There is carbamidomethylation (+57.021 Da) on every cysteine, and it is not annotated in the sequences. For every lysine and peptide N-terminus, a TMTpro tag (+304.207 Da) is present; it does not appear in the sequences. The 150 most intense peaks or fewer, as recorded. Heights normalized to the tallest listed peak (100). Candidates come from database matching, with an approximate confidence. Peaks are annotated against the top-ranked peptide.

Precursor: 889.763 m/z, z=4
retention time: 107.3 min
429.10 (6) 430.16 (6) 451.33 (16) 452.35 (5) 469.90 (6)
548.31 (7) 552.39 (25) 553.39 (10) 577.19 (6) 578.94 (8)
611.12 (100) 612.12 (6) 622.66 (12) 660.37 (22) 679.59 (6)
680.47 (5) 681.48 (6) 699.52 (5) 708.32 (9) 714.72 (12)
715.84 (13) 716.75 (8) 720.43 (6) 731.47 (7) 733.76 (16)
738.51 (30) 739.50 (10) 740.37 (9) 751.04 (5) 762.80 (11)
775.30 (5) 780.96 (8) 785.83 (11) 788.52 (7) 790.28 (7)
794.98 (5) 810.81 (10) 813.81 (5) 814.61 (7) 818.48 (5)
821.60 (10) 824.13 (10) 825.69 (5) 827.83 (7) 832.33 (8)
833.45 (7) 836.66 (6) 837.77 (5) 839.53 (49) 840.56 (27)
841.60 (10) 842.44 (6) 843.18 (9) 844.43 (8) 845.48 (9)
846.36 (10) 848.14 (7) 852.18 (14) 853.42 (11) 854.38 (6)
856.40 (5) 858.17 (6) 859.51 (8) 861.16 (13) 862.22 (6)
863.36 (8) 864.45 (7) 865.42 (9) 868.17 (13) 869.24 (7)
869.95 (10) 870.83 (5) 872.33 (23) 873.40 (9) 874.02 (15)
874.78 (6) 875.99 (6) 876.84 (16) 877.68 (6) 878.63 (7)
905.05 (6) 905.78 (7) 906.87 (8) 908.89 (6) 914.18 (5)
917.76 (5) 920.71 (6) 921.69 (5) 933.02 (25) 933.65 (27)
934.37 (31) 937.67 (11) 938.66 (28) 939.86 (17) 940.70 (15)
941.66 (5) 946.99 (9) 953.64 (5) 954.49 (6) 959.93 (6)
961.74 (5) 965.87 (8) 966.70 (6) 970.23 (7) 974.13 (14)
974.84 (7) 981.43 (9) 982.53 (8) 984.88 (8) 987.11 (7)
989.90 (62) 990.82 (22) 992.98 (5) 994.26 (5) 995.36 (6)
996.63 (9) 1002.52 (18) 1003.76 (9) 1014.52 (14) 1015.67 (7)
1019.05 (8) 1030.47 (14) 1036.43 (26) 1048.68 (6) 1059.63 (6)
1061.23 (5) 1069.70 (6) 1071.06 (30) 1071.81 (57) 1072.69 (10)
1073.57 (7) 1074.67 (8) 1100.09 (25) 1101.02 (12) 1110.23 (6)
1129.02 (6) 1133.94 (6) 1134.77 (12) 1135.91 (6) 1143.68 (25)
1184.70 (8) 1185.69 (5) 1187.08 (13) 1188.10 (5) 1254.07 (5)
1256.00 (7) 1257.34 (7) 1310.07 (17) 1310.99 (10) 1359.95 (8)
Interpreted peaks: y1 at 451.33, y1 13C at 452.35, y2 at 552.39, y2 13C at 553.39, b6 2+ at 611.12, y3 at 681.48, y4-H2O at 720.43, y4 at 738.51, y4 13C at 739.50, b5 at 788.52, y5 at 839.53, y5 13C at 840.56, y6 at 938.66, b13 2+ at 989.90, y7 at 1069.70, y8 at 1184.70, y8 13C at 1185.69, b19 2+ at 1310.07
Rank 1: GLSLLKPLGTYILYGSSN[+0.9840]MVTGETK
Estimated probability: 45%
Alternatives: GLSLLKPLGTYILYGSSNMVTGETK at M+1 (prob. 5%)

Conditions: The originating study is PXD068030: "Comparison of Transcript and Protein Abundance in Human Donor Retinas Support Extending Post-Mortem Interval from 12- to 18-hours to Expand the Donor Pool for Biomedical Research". In terms of species, the sample is from Homo sapiens. Sample details: material: retina (macular punch inferior to fovea); mixed in multiplex: post-mortem interval 12 h and 18 h, 7 donors; fraction: high pH fraction 50% acetonitrile. Peptides were generated by digestion with trypsin. Instrument = Orbitrap Eclipse; fragmentation = CID. Low-resolution MS/MS; allow 0.5 m/z on fragment masses.